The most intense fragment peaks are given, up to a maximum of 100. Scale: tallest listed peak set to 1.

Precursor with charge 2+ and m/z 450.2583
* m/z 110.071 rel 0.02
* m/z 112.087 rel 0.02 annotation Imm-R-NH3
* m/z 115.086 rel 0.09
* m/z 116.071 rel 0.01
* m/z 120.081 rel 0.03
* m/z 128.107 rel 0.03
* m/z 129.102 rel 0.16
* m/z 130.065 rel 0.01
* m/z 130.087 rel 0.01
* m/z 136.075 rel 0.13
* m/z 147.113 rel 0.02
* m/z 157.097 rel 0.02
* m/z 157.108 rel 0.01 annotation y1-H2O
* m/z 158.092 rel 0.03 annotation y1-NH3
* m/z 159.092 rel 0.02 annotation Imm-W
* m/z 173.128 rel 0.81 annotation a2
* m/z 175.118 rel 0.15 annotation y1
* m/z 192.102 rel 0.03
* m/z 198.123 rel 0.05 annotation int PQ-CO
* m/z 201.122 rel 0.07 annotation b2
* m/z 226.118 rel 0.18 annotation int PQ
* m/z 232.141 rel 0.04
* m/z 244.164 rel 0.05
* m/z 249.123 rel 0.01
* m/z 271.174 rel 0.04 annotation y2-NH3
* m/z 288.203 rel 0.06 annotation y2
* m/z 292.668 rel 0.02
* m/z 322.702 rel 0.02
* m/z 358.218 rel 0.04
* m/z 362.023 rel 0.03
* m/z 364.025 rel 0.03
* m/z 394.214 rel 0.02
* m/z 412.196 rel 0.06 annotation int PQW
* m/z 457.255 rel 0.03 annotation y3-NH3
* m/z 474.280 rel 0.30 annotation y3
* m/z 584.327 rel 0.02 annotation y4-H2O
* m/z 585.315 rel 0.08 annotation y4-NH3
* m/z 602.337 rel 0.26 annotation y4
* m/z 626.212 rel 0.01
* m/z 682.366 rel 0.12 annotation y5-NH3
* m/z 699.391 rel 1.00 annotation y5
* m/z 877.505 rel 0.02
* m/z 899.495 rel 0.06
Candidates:
#1 SLPQWIR | 50%
#2 SLPQWLR | 50%
Leucine and isoleucine cannot be told apart here.
Observed mass: 898.502 Da

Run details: Taxon: Saccharomycopsis capsularis. Conditions of this sample: strain: CBS7262; material: cells; treatment: sporulation conditions; medium: YM agar; time: 24 days at 25°C. Proteins were cut into peptides with trypsin. Instrument | Q Exactive. Peaks come from MaxQuant's processed lists, in which most multiply charged fragments are given as 1+.